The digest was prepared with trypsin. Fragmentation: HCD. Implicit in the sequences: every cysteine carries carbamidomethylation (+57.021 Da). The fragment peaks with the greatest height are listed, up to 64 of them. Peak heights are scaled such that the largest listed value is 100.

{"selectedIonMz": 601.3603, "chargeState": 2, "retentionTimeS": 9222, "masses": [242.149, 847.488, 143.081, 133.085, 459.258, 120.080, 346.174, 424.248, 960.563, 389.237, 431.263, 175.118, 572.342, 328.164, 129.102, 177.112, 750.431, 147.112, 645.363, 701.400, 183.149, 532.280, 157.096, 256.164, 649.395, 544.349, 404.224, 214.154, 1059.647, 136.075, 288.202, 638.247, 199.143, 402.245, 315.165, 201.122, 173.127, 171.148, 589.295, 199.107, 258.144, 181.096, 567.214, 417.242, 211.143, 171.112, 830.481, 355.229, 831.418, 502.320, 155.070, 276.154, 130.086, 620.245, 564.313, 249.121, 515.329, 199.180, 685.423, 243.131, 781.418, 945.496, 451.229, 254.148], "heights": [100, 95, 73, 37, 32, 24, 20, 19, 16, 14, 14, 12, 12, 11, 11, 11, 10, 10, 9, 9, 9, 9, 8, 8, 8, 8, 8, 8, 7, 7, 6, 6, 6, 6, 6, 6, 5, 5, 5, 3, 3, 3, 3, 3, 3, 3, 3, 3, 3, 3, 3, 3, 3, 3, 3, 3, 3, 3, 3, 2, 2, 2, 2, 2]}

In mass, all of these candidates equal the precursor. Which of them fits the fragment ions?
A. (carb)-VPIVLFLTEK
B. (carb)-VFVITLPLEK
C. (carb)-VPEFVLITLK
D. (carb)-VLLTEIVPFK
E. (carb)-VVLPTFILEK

Candidate E: (carb)-VVLPTFILEK.

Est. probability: 0.99
Annotation: y1 at 147.112 | y2 at 276.154 | y3 at 389.237 | y4 at 502.320 | y5 at 649.395 | y6 at 750.431 | y7 at 847.488 | y7²⁺ at 424.248 | y8 at 960.563 | y9 at 1059.647 | b1 at 143.081 | b2 at 242.149 | b3 at 355.229 | y1-H2O at 129.102 | y1-NH3 at 130.086 | y2-H2O at 258.144 | a2 at 214.154 | internal PT-CO at 171.112 | internal PT-H2O at 181.096 | internal LP-CO at 183.149 | internal PT at 199.107 | internal LP at 211.143 | internal LE at 243.131 | internal TF at 249.121 | internal PTF-H2O at 328.164 | internal PTF at 346.174 | internal LPTF at 459.258 | internal PTFIL at 572.342 | immonium F at 120.080